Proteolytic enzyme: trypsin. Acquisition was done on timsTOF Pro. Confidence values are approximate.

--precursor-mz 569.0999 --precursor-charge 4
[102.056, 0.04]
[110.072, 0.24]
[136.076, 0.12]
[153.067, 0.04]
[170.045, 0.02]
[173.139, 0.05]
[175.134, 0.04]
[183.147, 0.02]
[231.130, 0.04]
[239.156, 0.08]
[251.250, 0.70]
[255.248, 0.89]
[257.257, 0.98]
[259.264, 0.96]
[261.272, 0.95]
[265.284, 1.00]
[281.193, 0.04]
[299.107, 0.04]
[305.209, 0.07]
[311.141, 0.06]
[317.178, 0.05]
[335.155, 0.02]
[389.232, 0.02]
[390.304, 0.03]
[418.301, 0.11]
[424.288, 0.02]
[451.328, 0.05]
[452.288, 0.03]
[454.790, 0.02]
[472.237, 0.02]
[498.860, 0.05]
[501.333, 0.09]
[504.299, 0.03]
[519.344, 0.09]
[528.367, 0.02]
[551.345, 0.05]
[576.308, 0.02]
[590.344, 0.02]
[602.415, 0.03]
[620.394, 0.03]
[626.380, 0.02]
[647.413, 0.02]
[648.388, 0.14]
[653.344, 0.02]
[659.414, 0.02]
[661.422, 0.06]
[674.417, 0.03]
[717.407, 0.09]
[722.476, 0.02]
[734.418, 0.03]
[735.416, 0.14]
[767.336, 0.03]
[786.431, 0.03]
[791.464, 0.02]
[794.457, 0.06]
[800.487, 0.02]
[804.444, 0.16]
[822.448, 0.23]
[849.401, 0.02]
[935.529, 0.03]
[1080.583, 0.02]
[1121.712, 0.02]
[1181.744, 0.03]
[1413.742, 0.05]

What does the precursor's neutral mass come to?
A neutral mass of 2272.370 Da follows from (m/z − 1.00728) × 4.

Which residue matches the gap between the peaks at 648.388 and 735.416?
gap=87.028; residue=serine (S); residue mass=87.032

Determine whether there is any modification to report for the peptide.
Yep: a TMTpro tag on the N-terminus, a TMTpro tag on K11 and a TMTpro tag on K12.

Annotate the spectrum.
451.328: y1 +K[TMTpro]; 498.860: y3++ +LK[TMTpro]; 620.394: y5++ +EN; 418.301: b1 +[TMTpro]-I; 519.344: b2 +T; 648.388: b3 +E; 735.416: b4 +S; 822.448: b5 +S; 935.529: b6 +I; 661.422: y6-NH3++; 501.333: b2-H2O; 717.407: b4-H2O; 804.444: b5-H2O; 390.304: a1; 794.457: a5; 102.056: Imm-E

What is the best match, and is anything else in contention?
[TMTpro]-ITESSIVENLK[TMTpro]K[TMTpro]
Conf.: almost certain

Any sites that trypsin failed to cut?
1, located after K11.